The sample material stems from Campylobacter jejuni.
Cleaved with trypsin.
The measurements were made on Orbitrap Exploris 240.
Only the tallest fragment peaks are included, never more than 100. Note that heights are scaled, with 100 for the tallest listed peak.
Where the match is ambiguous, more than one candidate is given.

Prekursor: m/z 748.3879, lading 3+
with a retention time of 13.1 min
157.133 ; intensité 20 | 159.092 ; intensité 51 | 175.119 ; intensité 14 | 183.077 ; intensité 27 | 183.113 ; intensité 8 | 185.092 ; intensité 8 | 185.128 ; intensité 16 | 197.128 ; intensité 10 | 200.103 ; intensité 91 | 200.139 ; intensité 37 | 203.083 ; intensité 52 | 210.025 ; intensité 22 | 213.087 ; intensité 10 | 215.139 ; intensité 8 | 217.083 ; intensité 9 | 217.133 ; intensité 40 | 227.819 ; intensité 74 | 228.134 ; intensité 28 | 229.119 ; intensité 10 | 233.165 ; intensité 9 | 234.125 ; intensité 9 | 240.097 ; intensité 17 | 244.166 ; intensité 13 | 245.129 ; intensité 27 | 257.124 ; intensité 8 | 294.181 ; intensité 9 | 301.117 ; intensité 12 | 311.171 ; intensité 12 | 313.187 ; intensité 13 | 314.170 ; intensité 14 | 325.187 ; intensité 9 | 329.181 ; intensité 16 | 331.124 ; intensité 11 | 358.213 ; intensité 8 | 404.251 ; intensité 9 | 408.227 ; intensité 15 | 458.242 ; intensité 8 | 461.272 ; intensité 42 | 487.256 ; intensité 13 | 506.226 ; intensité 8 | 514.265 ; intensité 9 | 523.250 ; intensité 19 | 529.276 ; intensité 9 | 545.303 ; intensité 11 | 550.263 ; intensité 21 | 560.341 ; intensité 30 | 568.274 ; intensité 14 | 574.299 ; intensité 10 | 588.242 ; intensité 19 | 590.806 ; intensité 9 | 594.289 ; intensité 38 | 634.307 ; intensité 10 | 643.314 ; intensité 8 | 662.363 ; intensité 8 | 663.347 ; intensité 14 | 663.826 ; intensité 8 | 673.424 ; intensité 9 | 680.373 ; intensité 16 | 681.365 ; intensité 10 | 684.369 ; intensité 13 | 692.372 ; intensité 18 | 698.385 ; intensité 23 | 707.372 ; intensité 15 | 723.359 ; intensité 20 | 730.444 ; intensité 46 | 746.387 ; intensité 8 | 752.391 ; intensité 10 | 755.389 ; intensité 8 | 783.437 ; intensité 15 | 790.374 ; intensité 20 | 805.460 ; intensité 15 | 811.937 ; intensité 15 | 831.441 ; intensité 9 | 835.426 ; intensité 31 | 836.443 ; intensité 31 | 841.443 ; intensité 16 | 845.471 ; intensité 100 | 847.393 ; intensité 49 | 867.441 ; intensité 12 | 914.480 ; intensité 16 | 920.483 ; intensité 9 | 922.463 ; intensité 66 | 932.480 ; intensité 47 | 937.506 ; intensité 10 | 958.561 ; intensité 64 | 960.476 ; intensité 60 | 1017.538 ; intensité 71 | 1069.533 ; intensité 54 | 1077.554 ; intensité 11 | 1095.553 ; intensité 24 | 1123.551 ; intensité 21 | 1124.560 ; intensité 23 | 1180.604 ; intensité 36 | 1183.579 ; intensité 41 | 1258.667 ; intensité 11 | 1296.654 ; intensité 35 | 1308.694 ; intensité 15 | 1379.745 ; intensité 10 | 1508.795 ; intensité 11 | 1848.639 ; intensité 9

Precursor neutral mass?
Applying (m/z − 1.00728) × 3 yields 2242.142 Da.

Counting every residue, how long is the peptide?
A total of 21 residues.

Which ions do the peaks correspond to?
y4+ (404.251), y5+ (461.272), y6+ (560.341), y7+ (673.424), y8+ (730.444), y9+ (845.471), y10+ (958.561), y13+ (1258.667), b2+ (257.124), b6+ (698.385), b2-NH3+ (240.097), b5-NH3+ (568.274), b6-H2O+ (680.373), b6-NH3+ (681.365), b7-NH3+ (867.441), DNA internal (301.117), LNT-H2O internal (311.171), LNT internal (329.181), TDN internal (331.124), imm(W) (159.092)

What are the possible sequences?
QQLNTIWTDNAIDGLVGTGVK - 99%

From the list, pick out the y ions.
y4, y5, y6, y7, y8, y9, y10 and y13.

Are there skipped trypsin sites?
Count: 0.

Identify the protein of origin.
Major outer membrane protein (cmp, J9PEC0), residues 141 to 161 (not unique: other genes encoding it, 1).